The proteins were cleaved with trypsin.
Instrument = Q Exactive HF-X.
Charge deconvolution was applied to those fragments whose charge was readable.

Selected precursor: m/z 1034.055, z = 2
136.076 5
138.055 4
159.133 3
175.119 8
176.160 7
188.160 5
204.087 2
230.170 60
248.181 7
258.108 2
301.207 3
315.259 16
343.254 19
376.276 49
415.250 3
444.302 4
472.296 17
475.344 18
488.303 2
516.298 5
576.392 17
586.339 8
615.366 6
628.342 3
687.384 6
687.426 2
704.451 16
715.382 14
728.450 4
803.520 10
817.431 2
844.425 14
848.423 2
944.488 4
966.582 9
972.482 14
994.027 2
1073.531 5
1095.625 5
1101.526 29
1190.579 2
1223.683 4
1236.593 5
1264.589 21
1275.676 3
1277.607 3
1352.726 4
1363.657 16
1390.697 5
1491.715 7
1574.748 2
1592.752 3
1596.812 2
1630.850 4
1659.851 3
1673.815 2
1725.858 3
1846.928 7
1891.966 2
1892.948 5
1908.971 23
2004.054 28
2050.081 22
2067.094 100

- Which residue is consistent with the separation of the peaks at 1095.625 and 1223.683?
  The gap amounts to 128.058; the matching residue is glutamine (Q) at residue mass 128.059.

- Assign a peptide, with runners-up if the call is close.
  * [TMT6plex]-IENEEQEYVQTVK[TMT6plex] 99%

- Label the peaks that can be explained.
  - imm(Y), 136.08
- whole tag, 230.17
- internal EQ, 258.11
- a1, 315.26
- b1, 343.25
- y1, 376.28
- a2, 444.30
- b2, 472.30
- y2, 475.34
- y3, 576.39
- b3, 586.34
- a4, 687.38
- y4-NH3, 687.43
- y4, 704.45
- b4, 715.38
- y5, 803.52
- b5, 844.43
- a6, 944.49
- y6, 966.58
- b6, 972.48
- a7, 1073.53
- y7, 1095.63
- b7, 1101.53
- y8, 1223.68
- a8, 1236.59
- b8, 1264.59
- y9, 1352.73
- b9, 1363.66
- b10, 1491.72
- b11-H2O, 1574.75
- b11, 1592.75
- b12-H2O, 1673.82
- parent, 2067.09

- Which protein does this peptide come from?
  Annexin A1 (ANXA1, P04083), residues 14 to 26.

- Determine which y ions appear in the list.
  y1, y2, y3, y4, y5, y6, y7, y8 and y9.

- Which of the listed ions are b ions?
  b1, b2, b3, b4, b5, b6, b7, b8, b9, b10 and b11.

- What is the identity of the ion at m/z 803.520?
  The annotation at m/z 803.520 is y5, which stands for the last 5 residues (VQTVK), charge 1+.